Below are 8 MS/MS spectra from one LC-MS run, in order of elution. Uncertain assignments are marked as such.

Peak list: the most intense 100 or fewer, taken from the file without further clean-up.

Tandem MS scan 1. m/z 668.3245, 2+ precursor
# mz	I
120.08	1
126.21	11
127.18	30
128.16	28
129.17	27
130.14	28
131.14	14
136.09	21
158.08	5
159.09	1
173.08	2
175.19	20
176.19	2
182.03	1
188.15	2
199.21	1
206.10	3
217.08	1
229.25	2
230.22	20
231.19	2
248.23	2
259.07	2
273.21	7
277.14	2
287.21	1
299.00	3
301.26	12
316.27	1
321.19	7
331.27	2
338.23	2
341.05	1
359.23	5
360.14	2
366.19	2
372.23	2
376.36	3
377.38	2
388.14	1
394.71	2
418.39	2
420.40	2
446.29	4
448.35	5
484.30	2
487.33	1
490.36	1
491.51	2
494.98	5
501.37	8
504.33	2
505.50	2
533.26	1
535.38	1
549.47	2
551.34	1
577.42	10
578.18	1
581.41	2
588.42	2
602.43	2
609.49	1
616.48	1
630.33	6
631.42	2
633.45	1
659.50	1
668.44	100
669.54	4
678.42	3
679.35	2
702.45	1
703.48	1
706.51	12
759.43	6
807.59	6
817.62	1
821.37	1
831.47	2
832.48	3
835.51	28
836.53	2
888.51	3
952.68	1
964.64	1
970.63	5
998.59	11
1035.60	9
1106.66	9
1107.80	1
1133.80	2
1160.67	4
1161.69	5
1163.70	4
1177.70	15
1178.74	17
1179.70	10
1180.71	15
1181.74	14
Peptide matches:
1. [TMT6plex]-AFEEEYYR - 99%
Mass error: -0.1 ppm
Protein match: Metalloreductase STEAP2 (STEAP2, Q8NFT2)
Position in protein: 418-425
Marked peaks: 835.51 = b5 | 136.09 = imm. Y | 175.19 = y1 | 706.51 = b4 | 301.26 = b1 | 998.59 = b6 | 577.42 = b3 | 1035.60 = y7 | 501.37 = y3 | 321.19 = y2-NH3 | 273.21 = a1 | 630.33 = y4 | 759.43 = y5 | 1161.69 = b7 | 448.35 = b2 | 678.42 = a4 | 888.51 = y6 | 338.23 = y2 | 484.30 = y3-NH3 | 549.47 = a3 | 836.53 = b5 13C | 420.40 = a2 | 631.42 = y4 13C | 120.08 = imm. F | 659.50 = prec-H2O++

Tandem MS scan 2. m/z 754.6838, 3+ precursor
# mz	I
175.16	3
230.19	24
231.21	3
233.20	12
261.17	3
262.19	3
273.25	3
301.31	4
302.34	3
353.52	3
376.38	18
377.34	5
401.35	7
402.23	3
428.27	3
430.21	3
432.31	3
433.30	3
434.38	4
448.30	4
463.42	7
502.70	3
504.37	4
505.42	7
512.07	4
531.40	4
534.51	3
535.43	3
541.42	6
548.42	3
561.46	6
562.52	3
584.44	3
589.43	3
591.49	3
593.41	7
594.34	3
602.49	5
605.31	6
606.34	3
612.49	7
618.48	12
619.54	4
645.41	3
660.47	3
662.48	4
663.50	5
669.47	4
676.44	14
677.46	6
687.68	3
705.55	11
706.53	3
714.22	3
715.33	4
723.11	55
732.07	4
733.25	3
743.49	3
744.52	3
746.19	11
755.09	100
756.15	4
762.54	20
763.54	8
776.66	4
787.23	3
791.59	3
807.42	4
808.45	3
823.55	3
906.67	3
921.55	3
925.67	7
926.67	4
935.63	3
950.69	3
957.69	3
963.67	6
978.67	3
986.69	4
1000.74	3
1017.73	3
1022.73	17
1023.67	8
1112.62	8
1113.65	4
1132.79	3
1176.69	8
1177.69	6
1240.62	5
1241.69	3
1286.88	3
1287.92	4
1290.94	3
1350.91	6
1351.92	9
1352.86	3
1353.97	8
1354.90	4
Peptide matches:
1. [TMT6plex]-M[Oxidation]GGGGAMNM[Oxidation]GDPYGSGGQK[TMT6plex] - 80%
2. [TMT6plex]-M[Oxidation]GGGGAM[Oxidation]NMGDPYGSGGQK[TMT6plex] - 15%
Protein match: Splicing factor, proline- and glutamine-rich (SFPQ, P23246)
Position in protein: 612-630
Marked peaks for the first candidate: 762.54 = y6 | 376.38 = y1 | 1022.73 = y8 | 676.44 = b6 | 618.48 = y4 | 705.55 = y5 | 1023.67 = y8 13C | 1176.69 = y10-H2O | 763.54 = y6 13C | 925.67 = y7 | 561.46 = y3 | 605.31 = b5 | 677.46 = b6 13C | 1240.62 = b11 | 926.67 = y7 13C | 669.47 = b12++ | 807.42 = b7 | 504.37 = y2 | 434.38 = b2 | 619.54 = y4 13C | 706.53 = y5 13C | 1241.69 = b11 13C | 562.52 = y3 13C | 744.52 = y6-H2O | 921.55 = b8 | 548.42 = b4 | 606.34 = b5 13C

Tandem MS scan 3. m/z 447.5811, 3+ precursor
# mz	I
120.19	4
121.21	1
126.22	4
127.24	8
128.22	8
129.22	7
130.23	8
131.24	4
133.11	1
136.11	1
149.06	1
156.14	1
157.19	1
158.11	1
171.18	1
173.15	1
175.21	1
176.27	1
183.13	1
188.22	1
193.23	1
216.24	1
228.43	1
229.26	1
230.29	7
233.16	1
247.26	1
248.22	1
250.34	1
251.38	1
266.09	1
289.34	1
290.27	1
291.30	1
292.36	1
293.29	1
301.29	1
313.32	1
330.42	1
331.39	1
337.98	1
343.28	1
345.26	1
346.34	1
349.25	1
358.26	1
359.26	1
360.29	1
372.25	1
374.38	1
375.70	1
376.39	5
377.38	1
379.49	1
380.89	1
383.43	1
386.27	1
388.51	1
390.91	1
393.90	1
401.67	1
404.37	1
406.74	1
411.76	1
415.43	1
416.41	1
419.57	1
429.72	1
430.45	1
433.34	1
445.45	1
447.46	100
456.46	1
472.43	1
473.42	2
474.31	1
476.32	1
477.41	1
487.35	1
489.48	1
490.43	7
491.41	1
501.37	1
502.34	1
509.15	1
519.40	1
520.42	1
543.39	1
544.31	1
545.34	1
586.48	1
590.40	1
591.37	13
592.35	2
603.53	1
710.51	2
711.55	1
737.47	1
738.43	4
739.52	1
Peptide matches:
1. [TMT6plex]-DMDFLNK[TMT6plex] - 99%
Mass error: +0.2 ppm
Protein match: Phosphatidylinositol 5-phosphate 4-kinase type-2 gamma (PIP4K2C, Q8TBX8)
Position in protein: 242-248
Marked peaks: 591.37 = b3 | 490.43 = y2 | 376.39 = y1 | 120.19 = imm. F | 738.43 = b4 | 592.35 = b3 13C | 473.42 = y2-NH3 | 491.41 = y2 13C | 345.26 = b1 | 476.32 = b2 | 739.52 = b4 13C | 603.53 = y3 | 377.38 = y1 13C | 474.31 = y2-NH3 13C | 477.41 = b2 13C

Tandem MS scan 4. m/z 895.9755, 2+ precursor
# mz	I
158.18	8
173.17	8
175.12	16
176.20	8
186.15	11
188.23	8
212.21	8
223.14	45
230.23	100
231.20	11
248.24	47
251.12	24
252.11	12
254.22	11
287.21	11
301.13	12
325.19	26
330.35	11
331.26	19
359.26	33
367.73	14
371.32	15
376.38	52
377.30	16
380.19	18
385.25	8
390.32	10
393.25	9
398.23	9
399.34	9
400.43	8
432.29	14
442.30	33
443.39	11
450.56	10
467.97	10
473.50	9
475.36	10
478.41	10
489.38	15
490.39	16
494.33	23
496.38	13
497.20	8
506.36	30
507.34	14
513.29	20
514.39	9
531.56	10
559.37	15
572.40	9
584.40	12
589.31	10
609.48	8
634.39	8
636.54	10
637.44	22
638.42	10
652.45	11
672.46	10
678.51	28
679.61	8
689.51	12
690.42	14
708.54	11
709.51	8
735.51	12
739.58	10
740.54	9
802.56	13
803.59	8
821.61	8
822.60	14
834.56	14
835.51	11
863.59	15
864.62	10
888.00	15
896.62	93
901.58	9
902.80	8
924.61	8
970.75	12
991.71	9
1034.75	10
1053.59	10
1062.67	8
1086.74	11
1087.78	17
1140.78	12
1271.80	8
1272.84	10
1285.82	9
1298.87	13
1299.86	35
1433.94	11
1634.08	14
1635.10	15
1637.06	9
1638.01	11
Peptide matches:
1. [TMT6plex]-EFMANTESYLK[TMT6plex] - 90%
Mass error: +2.1 ppm
Protein match: DNA replication complex GINS protein SLD5 (GINS4, Q9BRT9)
Position in protein: 132-142
Marked peaks: 376.38 = y1 | 359.26 = b1 | 506.36 = b2 | 637.44 = b3 | 331.26 = a1 | 377.30 = y1 13C | 489.38 = y2 | 690.42 = b4-H2O | 507.34 = b2 13C | 822.60 = b5 | 652.45 = y3 | 478.41 = a2 | 638.42 = b3 13C | 739.58 = y4 | 1285.82 = y9 | 634.39 = y3-H2O or y9-H2O++ | 609.48 = a3

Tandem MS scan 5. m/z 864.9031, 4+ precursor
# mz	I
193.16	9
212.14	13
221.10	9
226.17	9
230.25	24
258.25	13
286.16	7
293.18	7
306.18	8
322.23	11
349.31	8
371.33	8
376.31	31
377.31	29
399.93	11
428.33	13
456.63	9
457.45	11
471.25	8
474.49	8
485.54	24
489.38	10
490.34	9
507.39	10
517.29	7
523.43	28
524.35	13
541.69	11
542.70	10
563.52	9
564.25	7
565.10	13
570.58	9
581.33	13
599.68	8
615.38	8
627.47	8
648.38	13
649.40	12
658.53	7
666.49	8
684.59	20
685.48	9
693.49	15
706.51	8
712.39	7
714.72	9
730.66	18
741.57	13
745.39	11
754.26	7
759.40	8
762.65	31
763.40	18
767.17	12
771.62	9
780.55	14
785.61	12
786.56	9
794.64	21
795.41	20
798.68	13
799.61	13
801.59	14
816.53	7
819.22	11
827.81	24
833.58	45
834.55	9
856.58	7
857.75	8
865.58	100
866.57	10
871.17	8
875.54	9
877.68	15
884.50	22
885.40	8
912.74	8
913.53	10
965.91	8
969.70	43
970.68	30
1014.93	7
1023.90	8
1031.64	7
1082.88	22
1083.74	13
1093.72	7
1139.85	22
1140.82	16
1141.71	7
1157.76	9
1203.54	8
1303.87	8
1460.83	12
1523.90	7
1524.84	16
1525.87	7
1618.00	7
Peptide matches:
1. [TMT6plex]-FPPLGGGGGIGYEANPGVPPATM[Oxidation]SGSMMGSDM[Oxidation]R - 45%
2. [TMT6plex]-FPPLGGGGGIGYEANPGVPPATMSGSM[Oxidation]MGSDM[Oxidation]R - 30%
3. [TMT6plex]-FPPLGGGGGIGYEANPGVPPATMSGSMM[Oxidation]GSDM[Oxidation]R - 5%
4. [TMT6plex]-FPPLGGGGGIGYEANPGVPPATM[Oxidation]SGSMM[Oxidation]GSDMR - 5%
Protein match: Splicing factor, proline- and glutamine-rich (SFPQ, P23246)
Position in protein: 631-663
Marked peaks for the first candidate: 969.70 = b9 | 970.68 = b9 13C | 1082.88 = b10 | 1139.85 = b11 | 794.64 = y15++ | 684.59 = b4 | 1140.82 = b11 13C | 780.55 = b6-H2O | 798.68 = b6 | 741.57 = b5 | 1083.74 = b10 13C | 581.33 = y5 | 322.23 = y2 | 507.39 = y4-NH3 | 913.53 = y8-NH3 | 685.48 = b4 13C | 857.75 = b16++ | 474.49 = b2 | 1203.54 = y11-H2O | 349.31 = a1 | 1023.90 = b20-H2O++ | 666.49 = b4-H2O | 912.74 = b8 | 564.25 = y5-NH3 | 712.39 = y6

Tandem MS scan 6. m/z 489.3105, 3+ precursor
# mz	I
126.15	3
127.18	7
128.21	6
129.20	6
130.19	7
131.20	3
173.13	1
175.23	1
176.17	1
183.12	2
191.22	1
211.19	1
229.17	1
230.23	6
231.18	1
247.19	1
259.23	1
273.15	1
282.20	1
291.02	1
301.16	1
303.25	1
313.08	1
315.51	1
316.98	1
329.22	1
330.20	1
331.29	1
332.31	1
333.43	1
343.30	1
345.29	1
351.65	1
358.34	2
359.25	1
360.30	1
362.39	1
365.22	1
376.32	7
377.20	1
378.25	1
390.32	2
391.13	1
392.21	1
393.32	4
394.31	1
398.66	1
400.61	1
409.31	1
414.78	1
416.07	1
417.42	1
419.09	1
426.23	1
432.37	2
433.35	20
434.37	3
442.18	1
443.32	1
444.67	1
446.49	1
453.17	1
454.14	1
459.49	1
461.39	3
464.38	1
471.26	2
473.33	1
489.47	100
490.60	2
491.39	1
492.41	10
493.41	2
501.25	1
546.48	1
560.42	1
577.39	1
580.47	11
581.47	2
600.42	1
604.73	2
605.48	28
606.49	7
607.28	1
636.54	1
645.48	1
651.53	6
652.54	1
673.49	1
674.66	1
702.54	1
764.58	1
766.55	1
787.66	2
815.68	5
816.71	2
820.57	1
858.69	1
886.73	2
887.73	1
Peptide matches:
1. [TMT6plex]-YVLPLAFGK[TMT6plex] - 99%
Mass error: -0.9 ppm
Protein match: Solute carrier family 35 member E1 (SLC35E1, Q96K37)
Position in protein: 111-119
Marked peaks: 605.48 = b3 | 433.35 = y2 | 580.47 = y3 | 492.41 = b2 | 376.32 = y1 | 606.49 = b3 13C | 651.53 = y4 | 815.68 = b5 | 393.32 = b1 | 434.37 = y2 13C | 581.47 = y3 13C | 886.73 = b6 | 358.34 = y1-H2O | 493.41 = b2 13C | 816.71 = b5 13C | 652.54 = y4 13C | 702.54 = b4 | 464.38 = a2 | 764.58 = y5 | 394.31 = b1 13C | 377.20 = y1 13C | 887.73 = b6 13C

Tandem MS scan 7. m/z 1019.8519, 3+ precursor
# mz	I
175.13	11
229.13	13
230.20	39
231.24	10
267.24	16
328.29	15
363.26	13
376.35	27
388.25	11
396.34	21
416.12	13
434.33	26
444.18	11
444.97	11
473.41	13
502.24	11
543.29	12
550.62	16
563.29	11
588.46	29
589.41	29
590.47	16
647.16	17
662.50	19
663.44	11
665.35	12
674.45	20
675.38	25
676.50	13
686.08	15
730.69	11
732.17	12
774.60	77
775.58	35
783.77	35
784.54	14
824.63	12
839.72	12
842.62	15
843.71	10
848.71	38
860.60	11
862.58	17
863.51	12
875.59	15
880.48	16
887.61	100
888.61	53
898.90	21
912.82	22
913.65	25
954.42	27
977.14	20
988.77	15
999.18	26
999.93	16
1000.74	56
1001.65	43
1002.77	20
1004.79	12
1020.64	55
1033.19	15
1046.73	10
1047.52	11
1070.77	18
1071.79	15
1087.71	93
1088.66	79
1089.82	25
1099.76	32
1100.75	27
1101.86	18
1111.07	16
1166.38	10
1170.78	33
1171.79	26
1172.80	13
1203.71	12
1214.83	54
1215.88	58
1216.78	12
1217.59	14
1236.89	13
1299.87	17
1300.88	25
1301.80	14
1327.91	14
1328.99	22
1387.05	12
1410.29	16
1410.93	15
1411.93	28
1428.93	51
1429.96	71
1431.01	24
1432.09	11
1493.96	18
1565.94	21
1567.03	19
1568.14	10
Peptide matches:
1. [TMT6plex]-WGDSVLLVDLTHEEM[Oxidation]PQSIVEATSR - 99%
Mass error: +0.4 ppm
Protein match: Large ribosomal subunit protein uL4m (MRPL4, Q9BYD3)
Position in protein: 212-236
Marked peaks: 887.61 = b6 | 1087.71 = y10 | 1088.66 = y10 13C | 774.60 = b5 | 1000.74 = b7 | 1214.83 = b9 | 888.61 = b6 13C | 1428.93 = b11 | 1001.65 = b7 13C | 775.58 = y7 | 783.77 = b12++ | 1099.76 = b8 | 588.46 = b3 | 1100.75 = b8 13C | 434.33 = y4 | 675.38 = b4 | 912.82 = b14++ | 1565.94 = b12 | 977.14 = b15-H2O++ | 1567.03 = b12 13C | 662.50 = y6 | 1299.87 = a10 | 862.58 = y8 | 1410.93 = b11-H2O | 1327.91 = b10 | 363.26 = y3 | 676.50 = b4 13C | 473.41 = b2 | 563.29 = y5 | 175.13 = y1

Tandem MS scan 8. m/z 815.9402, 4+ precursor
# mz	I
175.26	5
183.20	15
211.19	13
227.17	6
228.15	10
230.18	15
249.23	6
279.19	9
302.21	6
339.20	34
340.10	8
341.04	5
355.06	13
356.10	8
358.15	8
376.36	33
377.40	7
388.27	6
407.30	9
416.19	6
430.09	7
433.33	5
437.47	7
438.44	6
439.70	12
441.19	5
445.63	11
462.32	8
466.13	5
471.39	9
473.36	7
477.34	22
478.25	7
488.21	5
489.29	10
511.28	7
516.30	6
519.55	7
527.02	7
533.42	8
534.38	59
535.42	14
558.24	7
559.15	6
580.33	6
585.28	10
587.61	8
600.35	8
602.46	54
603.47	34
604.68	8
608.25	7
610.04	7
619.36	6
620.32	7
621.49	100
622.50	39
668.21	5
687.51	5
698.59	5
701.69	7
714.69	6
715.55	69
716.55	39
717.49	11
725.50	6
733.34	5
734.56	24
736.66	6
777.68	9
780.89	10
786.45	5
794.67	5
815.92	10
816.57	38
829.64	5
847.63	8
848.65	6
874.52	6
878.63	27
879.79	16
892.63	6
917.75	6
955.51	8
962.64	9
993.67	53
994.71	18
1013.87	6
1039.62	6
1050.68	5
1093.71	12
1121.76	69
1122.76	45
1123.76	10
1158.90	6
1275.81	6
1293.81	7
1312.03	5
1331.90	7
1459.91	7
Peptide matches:
1. [TMT6plex]-SATLLYDQPLQVFTGSSSSSDLISGTK[TMT6plex] - 99%
Mass error: +2.7 ppm
Protein match: Erbin (ERBIN, Q96RT1)
Position in protein: 915-941
Marked peaks: 621.49 = y4 | 715.55 = b5 | 1121.76 = b8 | 534.38 = y3 | 602.46 = b4 | 993.67 = b7 | 1122.76 = b8 13C | 622.50 = y4 13C | 716.55 = b5 13C | 376.36 = y1 | 878.63 = b6 | 734.56 = y5 | 477.34 = y2 | 994.71 = b7 13C | 879.79 = b6 13C | 535.42 = y3 13C | 1093.71 = a8 | 489.29 = b3 | 962.64 = y7 | 471.39 = b3-H2O | 847.63 = y6 | 1459.91 = b11 | 1331.90 = b10 | 478.25 = y2 13C | 377.40 = y1 13C | 1293.81 = y11-NH3 | 388.27 = b2 | 848.65 = y6 13C | 687.51 = a5 | 829.64 = y6-H2O

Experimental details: Sampled organism(s): Homo sapiens. For digestion, trypsin was used. Mass spectrometer Orbitrap Fusion, fragmentation HCD. Fragment masses are of low resolution, good to about 0.5 m/z.